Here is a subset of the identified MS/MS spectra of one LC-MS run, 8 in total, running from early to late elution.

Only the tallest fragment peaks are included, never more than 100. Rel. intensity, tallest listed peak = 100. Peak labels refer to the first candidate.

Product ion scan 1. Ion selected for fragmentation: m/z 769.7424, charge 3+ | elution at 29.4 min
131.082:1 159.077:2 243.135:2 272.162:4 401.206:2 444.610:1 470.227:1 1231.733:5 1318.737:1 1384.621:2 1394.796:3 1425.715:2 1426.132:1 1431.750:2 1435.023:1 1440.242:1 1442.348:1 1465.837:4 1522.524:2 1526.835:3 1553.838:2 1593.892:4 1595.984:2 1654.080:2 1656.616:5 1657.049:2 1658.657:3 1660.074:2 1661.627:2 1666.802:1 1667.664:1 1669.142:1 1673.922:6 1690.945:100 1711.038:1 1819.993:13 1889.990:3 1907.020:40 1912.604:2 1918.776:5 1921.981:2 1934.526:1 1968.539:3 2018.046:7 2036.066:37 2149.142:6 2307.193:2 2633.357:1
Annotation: y10+ at 1231.73 | y11+ at 1394.80 | y12+ at 1465.84 | y13+ at 1593.89 | y14+ at 1690.95 | y15+ at 1819.99 | y16+ at 1907.02 | y17+ at 2036.07 | y18+ at 2149.14 | b2+ at 159.08 | b3+ at 272.16 | b4+ at 401.21 | y2-NH3+ at 243.14 | y14-NH3+ at 1673.92 | y16-NH3+ at 1889.99 | y17-H2O+ at 2018.05 | b5-H2O+ at 470.23 | a2+ at 131.08
Candidate: SAIESEPQAYPKSYRAIRIQ (90%)
Theoretical neutral mass: 2306.2019 Da | Observed mass: 2306.205 Da

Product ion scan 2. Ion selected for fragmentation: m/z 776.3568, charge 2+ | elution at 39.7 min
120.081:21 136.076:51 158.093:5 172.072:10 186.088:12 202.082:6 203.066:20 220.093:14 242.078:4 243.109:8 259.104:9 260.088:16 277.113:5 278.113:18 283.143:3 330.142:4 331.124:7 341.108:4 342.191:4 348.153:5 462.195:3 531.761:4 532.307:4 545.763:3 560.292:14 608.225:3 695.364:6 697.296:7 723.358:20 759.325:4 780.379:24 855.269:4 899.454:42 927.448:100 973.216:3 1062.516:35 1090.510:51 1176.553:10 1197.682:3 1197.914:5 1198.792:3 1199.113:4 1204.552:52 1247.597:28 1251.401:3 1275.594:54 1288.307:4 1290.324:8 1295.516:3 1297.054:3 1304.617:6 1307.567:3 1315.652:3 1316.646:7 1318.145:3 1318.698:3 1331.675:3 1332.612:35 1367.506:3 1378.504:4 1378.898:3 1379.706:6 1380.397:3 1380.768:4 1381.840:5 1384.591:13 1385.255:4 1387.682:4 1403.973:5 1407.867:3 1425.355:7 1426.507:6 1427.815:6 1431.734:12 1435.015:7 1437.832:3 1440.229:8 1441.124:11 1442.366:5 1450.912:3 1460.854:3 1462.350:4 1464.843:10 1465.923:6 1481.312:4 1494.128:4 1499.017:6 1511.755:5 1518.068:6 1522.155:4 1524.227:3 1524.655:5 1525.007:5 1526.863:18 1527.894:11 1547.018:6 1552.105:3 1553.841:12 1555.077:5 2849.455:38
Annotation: y2+ at 220.09 | y3+ at 277.11 | y4+ at 348.15 | y5+ at 462.20 | b3+ at 186.09 | b4+ at 342.19 | b6+ at 560.29 | b7+ at 723.36 | b8+ at 780.38 | b9+ at 927.45 | b10+ at 1090.51 | b10++ at 545.76 | b11+ at 1204.55 | b12+ at 1275.59 | b13+ at 1332.61 | y2-H2O+ at 202.08 | y2-NH3+ at 203.07 | y3-H2O+ at 259.10 | y3-NH3+ at 260.09 | y4-H2O+ at 330.14 | y4-NH3+ at 331.12 | a3+ at 158.09 | a7+ at 695.36 | a9+ at 899.45 | a10+ at 1062.52 | a11+ at 1176.55 | a12+ at 1247.60 | a13+ at 1304.62 | internal-GN at 172.07 | internal-NAG at 243.11 | internal-YN at 278.11 | imm F at 120.08 | imm Y at 136.08
Candidate: GGARAFYGFYNAGNS (99%)
Theoretical neutral mass: 1550.6902 Da | Observed mass: 1550.699 Da

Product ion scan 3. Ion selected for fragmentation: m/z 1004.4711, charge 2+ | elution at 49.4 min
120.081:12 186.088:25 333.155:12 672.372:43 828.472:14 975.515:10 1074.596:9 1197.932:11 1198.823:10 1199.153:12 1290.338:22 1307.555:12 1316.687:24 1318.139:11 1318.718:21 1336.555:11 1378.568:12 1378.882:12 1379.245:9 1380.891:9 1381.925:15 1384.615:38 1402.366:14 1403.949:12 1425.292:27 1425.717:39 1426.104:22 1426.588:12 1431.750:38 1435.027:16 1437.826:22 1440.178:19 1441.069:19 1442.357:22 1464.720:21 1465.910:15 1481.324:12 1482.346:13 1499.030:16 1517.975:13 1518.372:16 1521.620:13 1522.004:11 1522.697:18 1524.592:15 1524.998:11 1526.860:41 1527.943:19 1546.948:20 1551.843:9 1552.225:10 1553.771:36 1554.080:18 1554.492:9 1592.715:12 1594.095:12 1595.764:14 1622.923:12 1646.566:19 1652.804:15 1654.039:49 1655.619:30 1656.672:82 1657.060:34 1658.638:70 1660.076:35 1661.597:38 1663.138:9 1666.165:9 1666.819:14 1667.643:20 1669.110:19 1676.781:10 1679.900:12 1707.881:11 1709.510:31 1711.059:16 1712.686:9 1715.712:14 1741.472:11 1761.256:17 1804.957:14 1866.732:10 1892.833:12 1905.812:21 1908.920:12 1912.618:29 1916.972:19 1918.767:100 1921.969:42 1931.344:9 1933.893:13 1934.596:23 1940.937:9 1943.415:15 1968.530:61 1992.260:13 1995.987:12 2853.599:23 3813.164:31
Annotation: y6+ at 672.37 | y7+ at 828.47 | y8+ at 975.52 | y9+ at 1074.60 | b2+ at 186.09 | b3+ at 333.16 | b11+ at 1336.56 | imm F at 120.08
Candidate: ANFENDQDVM(ox)RPPFQAL (90%)
Theoretical neutral mass: 2006.9156 Da | Observed mass: 2006.928 Da

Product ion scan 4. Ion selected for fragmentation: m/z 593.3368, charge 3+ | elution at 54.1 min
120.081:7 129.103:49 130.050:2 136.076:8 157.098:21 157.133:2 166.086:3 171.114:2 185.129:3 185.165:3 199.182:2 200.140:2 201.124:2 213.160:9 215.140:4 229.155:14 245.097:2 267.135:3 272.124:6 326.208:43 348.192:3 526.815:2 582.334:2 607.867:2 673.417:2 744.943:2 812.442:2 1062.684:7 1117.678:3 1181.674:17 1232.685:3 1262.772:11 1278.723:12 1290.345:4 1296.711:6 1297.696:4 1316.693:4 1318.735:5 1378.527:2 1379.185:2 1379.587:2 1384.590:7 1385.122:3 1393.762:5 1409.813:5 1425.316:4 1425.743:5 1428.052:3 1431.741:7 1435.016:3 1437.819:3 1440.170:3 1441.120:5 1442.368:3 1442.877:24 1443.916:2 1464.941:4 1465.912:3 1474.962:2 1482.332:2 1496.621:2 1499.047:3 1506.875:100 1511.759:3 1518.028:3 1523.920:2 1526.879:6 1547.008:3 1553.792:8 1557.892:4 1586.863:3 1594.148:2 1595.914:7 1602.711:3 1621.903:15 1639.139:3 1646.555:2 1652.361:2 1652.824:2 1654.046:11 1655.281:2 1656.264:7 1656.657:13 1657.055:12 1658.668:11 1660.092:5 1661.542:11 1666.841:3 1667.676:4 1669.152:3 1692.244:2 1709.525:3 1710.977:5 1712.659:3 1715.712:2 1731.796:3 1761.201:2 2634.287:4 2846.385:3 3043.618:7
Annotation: y2+ at 229.16 | y3+ at 326.21 | y12+ at 1409.81 | y13+ at 1506.88 | y14+ at 1621.90 | b2+ at 157.10 | b3+ at 272.12 | y13-CH4SO+ at 1442.88 | y13-H2O++ at 744.94 | a2+ at 129.10 | internal-SI at 201.12 | internal-PM(ox) at 245.10
Candidate: GVDPM(ox)SIPRLIKEPPL (90%)
Theoretical neutral mass: 1776.9808 Da | Observed mass: 1776.989 Da

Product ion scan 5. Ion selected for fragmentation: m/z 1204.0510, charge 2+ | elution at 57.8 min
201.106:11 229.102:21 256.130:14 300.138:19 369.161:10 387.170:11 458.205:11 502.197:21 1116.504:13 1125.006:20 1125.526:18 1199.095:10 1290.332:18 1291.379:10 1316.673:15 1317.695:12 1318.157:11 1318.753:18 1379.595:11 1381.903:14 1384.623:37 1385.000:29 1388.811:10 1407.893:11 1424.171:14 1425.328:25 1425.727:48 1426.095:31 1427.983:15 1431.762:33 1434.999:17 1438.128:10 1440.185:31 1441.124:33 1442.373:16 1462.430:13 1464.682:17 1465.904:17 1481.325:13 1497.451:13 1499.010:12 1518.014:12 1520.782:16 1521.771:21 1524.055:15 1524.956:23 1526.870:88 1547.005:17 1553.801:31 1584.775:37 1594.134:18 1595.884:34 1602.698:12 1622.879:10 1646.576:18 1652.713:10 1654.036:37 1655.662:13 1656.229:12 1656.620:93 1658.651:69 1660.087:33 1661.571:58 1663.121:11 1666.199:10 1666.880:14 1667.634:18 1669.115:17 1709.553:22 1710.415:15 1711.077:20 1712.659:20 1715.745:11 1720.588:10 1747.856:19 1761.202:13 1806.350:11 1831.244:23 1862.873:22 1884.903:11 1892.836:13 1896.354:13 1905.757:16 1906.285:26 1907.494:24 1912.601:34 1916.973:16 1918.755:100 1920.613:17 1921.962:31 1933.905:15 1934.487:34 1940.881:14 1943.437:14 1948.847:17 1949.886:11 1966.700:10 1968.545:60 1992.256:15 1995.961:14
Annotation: y13+ at 1584.78 | y14+ at 1747.86 | y15+ at 1862.87 | y16+ at 1949.89 | y19++ at 1125.01 | b3+ at 256.13 | b4+ at 387.17 | b5+ at 458.21 | y19-NH3++ at 1116.50 | b4-H2O+ at 369.16 | b13-H2O+ at 1379.60
Candidate: SAPMASDYGNQFQM(ox)YNRLIDA-(amid) (90%)
Theoretical neutral mass: 2406.0733 Da | Observed mass: 2406.087 Da

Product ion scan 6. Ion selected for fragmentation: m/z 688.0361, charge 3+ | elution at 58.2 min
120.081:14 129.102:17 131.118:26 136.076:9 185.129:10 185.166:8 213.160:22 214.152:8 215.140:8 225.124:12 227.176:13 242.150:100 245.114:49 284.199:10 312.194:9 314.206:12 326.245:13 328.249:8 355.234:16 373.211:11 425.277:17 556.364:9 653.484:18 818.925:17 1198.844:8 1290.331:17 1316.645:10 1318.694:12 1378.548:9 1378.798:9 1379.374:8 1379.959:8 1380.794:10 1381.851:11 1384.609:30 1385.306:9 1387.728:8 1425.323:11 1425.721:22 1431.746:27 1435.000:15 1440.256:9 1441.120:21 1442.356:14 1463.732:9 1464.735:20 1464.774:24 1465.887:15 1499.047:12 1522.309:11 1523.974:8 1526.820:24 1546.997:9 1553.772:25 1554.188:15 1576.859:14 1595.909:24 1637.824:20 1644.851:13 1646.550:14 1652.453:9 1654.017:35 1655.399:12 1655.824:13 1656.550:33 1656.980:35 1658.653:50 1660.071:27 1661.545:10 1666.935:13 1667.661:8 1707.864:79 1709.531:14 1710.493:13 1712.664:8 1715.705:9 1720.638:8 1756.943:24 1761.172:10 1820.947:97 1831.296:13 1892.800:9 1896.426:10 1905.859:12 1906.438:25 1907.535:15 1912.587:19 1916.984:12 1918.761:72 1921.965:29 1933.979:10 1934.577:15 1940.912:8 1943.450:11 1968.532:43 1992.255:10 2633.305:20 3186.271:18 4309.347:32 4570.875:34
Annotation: y2+ at 245.11 | y3+ at 373.21 | y12+ at 1464.77 | y14++ at 818.93 | y15+ at 1707.86 | y16+ at 1820.95 | b2+ at 242.15 | b3+ at 355.23 | y16-CH4SO+ at 1756.94 | b2-NH3+ at 225.12 | imm F at 120.08
Candidate: IQIAGDLEDLAM(ox)KFKKPE (90%)
Theoretical neutral mass: 2061.0816 Da | Observed mass: 2061.086 Da

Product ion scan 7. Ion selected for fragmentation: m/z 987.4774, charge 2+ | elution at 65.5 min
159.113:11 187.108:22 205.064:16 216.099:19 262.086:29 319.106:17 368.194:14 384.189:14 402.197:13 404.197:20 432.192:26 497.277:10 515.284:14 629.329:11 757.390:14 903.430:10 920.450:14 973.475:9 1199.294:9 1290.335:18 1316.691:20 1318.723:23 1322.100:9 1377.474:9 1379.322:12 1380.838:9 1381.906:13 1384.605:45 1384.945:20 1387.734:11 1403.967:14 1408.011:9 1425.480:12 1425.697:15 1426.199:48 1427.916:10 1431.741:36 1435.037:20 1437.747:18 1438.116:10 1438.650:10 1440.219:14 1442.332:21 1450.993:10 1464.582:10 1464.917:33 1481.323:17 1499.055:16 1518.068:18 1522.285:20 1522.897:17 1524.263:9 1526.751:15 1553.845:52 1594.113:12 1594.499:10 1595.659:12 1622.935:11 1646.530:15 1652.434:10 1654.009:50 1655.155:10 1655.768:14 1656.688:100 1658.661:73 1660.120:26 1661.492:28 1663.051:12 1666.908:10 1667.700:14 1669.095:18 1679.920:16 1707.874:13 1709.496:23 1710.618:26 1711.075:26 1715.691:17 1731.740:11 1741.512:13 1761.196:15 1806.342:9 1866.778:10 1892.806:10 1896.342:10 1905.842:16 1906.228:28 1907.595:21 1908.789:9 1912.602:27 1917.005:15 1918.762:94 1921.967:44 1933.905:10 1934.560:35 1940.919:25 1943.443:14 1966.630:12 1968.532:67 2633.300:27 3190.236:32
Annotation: b2+ at 187.11 | b4+ at 402.20 | b5+ at 515.28 | b6+ at 629.33 | b7+ at 757.39 | b8+ at 920.45 | b4-H2O+ at 384.19 | b5-H2O+ at 497.28 | b8-NH3+ at 903.43 | b9-H2O+ at 973.48 | a2+ at 159.11
Candidate: SVSQLNQYAGFDTLGGM(ox)GL (90%)
Theoretical neutral mass: 1972.9200 Da | Observed mass: 1972.940 Da

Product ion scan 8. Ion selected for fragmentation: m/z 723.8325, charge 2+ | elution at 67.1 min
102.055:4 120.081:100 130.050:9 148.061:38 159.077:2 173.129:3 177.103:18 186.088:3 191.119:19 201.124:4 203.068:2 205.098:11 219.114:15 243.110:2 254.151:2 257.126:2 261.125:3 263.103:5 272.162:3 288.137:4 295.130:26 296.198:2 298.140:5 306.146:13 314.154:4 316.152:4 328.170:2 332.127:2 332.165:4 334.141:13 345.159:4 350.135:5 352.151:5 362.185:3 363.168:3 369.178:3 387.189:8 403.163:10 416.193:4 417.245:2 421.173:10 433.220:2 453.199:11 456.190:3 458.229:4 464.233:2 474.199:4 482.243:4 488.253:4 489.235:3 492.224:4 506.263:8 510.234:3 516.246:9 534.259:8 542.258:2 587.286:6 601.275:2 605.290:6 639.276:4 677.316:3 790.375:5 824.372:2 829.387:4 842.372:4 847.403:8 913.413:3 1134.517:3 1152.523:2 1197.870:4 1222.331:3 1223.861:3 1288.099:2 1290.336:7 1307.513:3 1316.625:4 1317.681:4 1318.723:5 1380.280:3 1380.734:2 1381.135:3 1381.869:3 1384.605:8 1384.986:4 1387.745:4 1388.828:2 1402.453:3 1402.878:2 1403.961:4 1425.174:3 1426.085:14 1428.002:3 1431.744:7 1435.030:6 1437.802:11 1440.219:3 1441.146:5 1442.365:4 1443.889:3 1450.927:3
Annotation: y1+ at 148.06 | y2+ at 295.13 | y3+ at 352.15 | y4+ at 453.20 | y8+ at 842.37 | y9+ at 913.41 | b2+ at 219.11 | b3+ at 334.14 | b4+ at 421.17 | b5+ at 534.26 | b6+ at 605.29 | b8+ at 790.38 | b9+ at 847.40 | b12+ at 1152.52 | y1-H2O+ at 130.05 | y6-H2O+ at 639.28 | b4-H2O+ at 403.16 | b5-H2O+ at 516.25 | b6-H2O+ at 587.29 | b9-H2O+ at 829.39 | b12-H2O+ at 1134.52 | a2+ at 191.12 | a3+ at 306.15 | a5+ at 506.26 | internal-TG at 159.08 | internal-SL-CO at 173.13 | internal-GF-CO at 177.10 | internal-GQ at 186.09 | internal-SL at 201.12 | internal-DS at 203.07 | internal-GF at 205.10 | internal-GQG at 243.11 | internal-SLA-H2O at 254.15 | internal-AGQ at 257.13 | internal-FD at 263.10 | internal-SLA at 272.16 | internal-DSL-H2O at 298.14 | internal-DSL at 316.15 | internal-FDS-H2O at 332.13 | internal-FDS at 350.14 | internal-GFTG at 363.17 | internal-DSLA at 387.19 | imm E at 102.06 | imm F at 120.08
Candidate: AFDSLAGQGFTGFE (99%)
Theoretical neutral mass: 1445.6463 Da | Observed mass: 1445.650 Da

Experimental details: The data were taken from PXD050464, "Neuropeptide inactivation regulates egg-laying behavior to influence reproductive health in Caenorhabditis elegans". The sample originates from Caenorhabditis elegans. Sample details: material: whole worms (adult hermaphrodites); time: day 2 adult; extract: acidified methanol, hexane delipidated, size-exclusion >700 Da, C18 desalted (endogenous peptides). The spectra come from peptides that were not subjected to protease digestion. The mass spectrometer was Q Exactive.